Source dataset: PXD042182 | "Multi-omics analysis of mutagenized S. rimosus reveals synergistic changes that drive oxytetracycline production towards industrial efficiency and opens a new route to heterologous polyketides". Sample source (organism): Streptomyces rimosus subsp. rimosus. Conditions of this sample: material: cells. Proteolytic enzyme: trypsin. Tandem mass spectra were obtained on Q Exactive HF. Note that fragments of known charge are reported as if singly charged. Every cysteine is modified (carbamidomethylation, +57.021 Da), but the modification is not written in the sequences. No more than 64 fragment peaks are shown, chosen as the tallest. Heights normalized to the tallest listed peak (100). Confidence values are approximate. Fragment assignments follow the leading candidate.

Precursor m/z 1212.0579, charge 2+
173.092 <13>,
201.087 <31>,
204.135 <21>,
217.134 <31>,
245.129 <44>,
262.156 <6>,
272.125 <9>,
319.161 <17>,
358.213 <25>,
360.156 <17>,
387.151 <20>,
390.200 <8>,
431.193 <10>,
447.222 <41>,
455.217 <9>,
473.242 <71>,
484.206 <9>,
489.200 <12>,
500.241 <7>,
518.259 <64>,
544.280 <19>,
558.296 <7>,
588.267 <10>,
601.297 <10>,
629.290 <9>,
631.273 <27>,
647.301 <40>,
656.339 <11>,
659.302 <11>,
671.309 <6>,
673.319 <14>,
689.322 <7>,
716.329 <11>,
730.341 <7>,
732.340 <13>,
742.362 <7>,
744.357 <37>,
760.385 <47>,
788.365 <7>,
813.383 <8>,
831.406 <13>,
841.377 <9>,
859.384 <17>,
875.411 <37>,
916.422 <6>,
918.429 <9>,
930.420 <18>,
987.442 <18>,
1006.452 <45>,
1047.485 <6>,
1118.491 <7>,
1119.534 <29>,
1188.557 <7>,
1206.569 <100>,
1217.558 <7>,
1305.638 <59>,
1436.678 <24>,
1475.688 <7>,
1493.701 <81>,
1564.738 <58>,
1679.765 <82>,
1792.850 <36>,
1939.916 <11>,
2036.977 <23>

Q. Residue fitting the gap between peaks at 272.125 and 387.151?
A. Spacing 115.026 -> aspartate (D), residue mass 115.027.

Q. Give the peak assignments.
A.
| m/z | ion |
|---|---|
| 204.135 | y2 |
| 319.161 | y3 |
| 390.200 | y4 |
| 447.222 | y5 |
| 518.259 | y6 |
| 647.301 | y7 |
| 760.385 | y8 |
| 875.411 | y9 |
| 1006.452 | y10 |
| 1119.534 | y11 |
| 1206.569 | y12 |
| 1305.638 | y13 |
| 1436.678 | y14 |
| 1493.701 | y15 |
| 1564.738 | y16 |
| 1679.765 | y17 |
| 1792.850 | y18 |
| 1939.916 | y19 |
| 2036.977 | y20 |
| 201.087 | b2 |
| 272.125 | b3 |
| 387.151 | b4 |
| 484.206 | b5 |
| 631.273 | b6 |
| 744.357 | b7 |
| 859.384 | b8 |
| 930.420 | b9 |
| 987.442 | b10 |
| 1118.491 | b11 |
| 1217.558 | b12 |
| 629.290 | y7-H2O |
| 1188.557 | y12-H2O |
| 1475.688 | y15-H2O |
| 841.377 | b8-H2O |
| 173.092 | a2 |
| 217.134 | PF-CO internal |
| 245.129 | PF internal |
| 358.213 | PFL internal |
| 360.156 | DPF internal |
| 431.193 | ADPF internal |
| 473.242 | DPFL internal |
| 489.200 | MDLE internal |
| 544.280 | PFLDA internal |
| 601.297 | PFLDAG internal |

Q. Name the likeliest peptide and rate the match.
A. AEADPFLDAGMVSLMDLEAGADGK - firm, 99%

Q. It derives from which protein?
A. Iron-dependent repressor IdeR (ideR, A0ABY3Z0Z1), residues 142 to 165.

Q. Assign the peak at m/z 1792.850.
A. Peak at m/z 1792.850, assigned y18: the last 18 residues (LDAGMVSLMDLEAGADGK), charge 1+.

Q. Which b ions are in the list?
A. b2, b3, b4, b5, b6, b7, b8, b9, b10, b11 and b12.

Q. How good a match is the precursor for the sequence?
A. -0.8 ppm, based on a calculated m/z of 1212.0589.